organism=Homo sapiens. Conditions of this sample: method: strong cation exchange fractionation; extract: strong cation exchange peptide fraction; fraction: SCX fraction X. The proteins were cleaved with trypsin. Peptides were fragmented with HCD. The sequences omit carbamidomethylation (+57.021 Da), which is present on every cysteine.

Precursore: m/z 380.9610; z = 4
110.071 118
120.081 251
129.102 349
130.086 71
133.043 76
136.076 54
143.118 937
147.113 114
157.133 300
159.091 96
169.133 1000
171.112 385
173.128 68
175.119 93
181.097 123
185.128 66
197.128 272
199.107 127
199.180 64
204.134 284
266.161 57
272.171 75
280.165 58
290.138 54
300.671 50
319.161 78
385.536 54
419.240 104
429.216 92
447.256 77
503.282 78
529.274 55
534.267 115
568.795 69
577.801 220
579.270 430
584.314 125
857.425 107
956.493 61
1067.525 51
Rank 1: AVPVPTVSWHKDGK [0.99]
Elemental formula: C70H109N19O19
Monoisotopic mass: 1519.8147 Da
Precursor error: +0.1 ppm
Intensity explained: 71%
Source protein: Titin (TTN, Q8WZ42)
Protein's organism: Homo sapiens
Neutral mass: 1519.815 Da
Residues whose order the peaks leave open: A1-V2, P3-V4, S8-W9
Peak assignments: immonium H (110.071) | y1-18 (129.102) | y1-17 (130.086) | a2 (143.118) | y1 (147.113) | immonium W (159.091) | internal VP-28 (169.133) | b2 (171.112) | internal PT-18 (181.097) | internal VP (197.128) | internal PT (199.107) | y2 (204.134) | internal HK (266.161) | y3 (319.161) | y10^3 (385.536) | y7^2 (429.216) | y4 (447.256) | y9^2 (529.274) | y10-18^2 (568.795) | y10^2 (577.801) | y5 (584.314) | y7 (857.425) | y8 (956.493)